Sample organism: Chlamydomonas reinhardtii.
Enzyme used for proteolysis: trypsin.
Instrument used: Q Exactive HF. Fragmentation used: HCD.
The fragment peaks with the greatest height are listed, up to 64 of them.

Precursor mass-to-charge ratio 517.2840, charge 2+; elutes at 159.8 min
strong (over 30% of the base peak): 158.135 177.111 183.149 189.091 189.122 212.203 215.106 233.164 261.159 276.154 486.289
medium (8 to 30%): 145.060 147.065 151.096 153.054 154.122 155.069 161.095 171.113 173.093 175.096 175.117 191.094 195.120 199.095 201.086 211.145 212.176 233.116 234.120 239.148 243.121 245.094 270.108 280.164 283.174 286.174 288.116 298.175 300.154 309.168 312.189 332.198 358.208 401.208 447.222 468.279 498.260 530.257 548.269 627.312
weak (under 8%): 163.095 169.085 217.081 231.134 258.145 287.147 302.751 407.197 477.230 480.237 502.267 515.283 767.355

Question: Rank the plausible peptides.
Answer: FLADTPLSGL, probability 0.99

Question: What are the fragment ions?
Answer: y2-H2O at 171.113; y2 at 189.122; a2 at 233.164; y3-H2O at 258.145; b2 at 261.159; int ADT-H2O at 270.108; y3 at 276.154; int PLS-H2O at 280.164; int ADT at 288.116; int PLS at 298.175; int LAD at 300.154; int TPL at 312.189; b3 at 332.198; b4 at 447.222; y5-H2O at 468.279; y5 at 486.289; b5-H2O at 530.257; b5 at 548.269; b6-H2O at 627.312

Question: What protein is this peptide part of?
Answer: Carboxypeptidase (CHLRE_17g746597v5, A0A2K3CS44), residues 542 to 551.

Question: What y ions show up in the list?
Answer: y2, y3 and y5.